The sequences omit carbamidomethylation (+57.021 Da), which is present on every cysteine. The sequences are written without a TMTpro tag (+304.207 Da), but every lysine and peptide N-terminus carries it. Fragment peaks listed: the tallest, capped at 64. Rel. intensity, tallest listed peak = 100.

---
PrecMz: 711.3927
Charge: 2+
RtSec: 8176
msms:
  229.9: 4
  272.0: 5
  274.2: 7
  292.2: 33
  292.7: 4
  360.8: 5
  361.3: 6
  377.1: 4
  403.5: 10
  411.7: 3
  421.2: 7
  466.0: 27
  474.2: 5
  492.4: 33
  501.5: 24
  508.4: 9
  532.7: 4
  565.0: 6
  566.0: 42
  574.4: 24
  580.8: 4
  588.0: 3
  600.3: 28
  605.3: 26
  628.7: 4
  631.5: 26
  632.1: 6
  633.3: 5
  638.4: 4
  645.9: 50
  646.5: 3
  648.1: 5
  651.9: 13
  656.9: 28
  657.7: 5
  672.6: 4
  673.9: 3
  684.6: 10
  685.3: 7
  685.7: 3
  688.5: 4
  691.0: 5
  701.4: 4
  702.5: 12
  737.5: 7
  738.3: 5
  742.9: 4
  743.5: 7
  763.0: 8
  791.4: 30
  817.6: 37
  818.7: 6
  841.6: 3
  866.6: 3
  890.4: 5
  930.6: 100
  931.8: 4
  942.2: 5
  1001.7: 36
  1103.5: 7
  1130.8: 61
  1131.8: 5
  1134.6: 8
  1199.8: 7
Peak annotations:
mz,ion
292.2,y2
421.2,y3
492.4,y4
605.3,y5
791.4,y6
631.5,b3
817.6,b4
930.6,b5
1001.7,b6
1130.8,b7
274.2,y2-H2O
474.2,y4-H2O
702.5,precursor-H2O++
818.7,b4 isotope
1131.8,b7 isotope
Peptide: NIVWIAECI, probability 0.99
Monoisotopic mass: 1420.7709 Da; Mass error: -0.0 ppm; Bonds covered: 5 of 8; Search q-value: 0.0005; Precursor neutral mass: 1420.771 Da; Cleavage: one end was not made by the enzyme; Residues whose order the peaks leave open: N1-V3, C8-I9

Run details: Sample species: Mus musculus. Experimental condition: material: retina; mixed conditions: nine mouse strains at 4, 12 and 18 months, both sexes, plus pooled carrier channel. The proteins were cleaved with trypsin. These are CID spectra acquired on Orbitrap Eclipse. Fragment m/z values are accurate only to about 0.5.